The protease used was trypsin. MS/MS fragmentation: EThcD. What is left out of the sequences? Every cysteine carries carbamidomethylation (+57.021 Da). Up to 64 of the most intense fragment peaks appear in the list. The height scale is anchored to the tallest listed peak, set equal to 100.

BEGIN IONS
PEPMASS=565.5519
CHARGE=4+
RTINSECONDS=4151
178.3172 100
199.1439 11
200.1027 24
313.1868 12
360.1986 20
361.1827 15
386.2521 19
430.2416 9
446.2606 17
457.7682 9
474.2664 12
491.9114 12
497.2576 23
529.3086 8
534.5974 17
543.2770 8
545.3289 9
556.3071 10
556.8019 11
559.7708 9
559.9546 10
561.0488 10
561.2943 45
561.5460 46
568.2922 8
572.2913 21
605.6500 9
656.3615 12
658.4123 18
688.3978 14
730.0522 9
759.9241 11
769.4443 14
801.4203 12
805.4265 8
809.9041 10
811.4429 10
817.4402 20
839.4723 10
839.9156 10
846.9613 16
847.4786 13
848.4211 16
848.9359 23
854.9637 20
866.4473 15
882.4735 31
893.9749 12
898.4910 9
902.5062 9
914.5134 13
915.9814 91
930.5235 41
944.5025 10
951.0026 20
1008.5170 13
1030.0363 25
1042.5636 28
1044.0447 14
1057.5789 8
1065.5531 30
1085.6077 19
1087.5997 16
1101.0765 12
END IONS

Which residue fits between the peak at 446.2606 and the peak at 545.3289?
Gap: 99.0683 | Match: valine (V) | Residue mass: 99.0684

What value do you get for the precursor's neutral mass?
Computed: 2258.178 Da. Method: (m/z − 1.00728) × 4.

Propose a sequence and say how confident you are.
#1 RADHAVPQDQINQQLVDLAK: 0.99

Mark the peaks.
{"360.1986": "c(3)", "430.2416": "z(4)", "446.2606": "y(4)", "457.7682": "y(8)++", "491.9114": "b(13)+++", "497.2576": "c(4)", "529.3086": "z(5)", "534.5974": "b(14)+++", "545.3289": "y(5)", "559.7708": "b(10)++", "561.0488": "p-H2O++++", "561.2943": "p-NH3++++", "561.5460": "p-NH3++++ isotope", "568.2922": "c(5)", "572.2913": "b(15)+++", "658.4123": "y(6)", "769.4443": "y(7)-NH3", "805.4265": "y(14)++", "809.9041": "c(14)++", "846.9613": "z(15)++", "848.9359": "b(15)-H2O++", "854.9637": "y(15)++", "866.4473": "c(15)++", "882.4735": "z(16)++", "915.9814": "c(16)++", "951.0026": "z(17)++", "1008.5170": "z(18)++", "1030.0363": "c(18)++", "1065.5531": "c(19)++"}
Apparently also in the isolation window: AQIETLLEGR (2+, m/z 565.31): b(2) 200.1027, b(3) 313.1868, y(3) 361.1827, y(4) 474.2664, b(5) 543.2770, b(6) 656.3615, y(6) 688.3978, y(7) 817.4402, b(8) 898.4910, y(8) 930.5235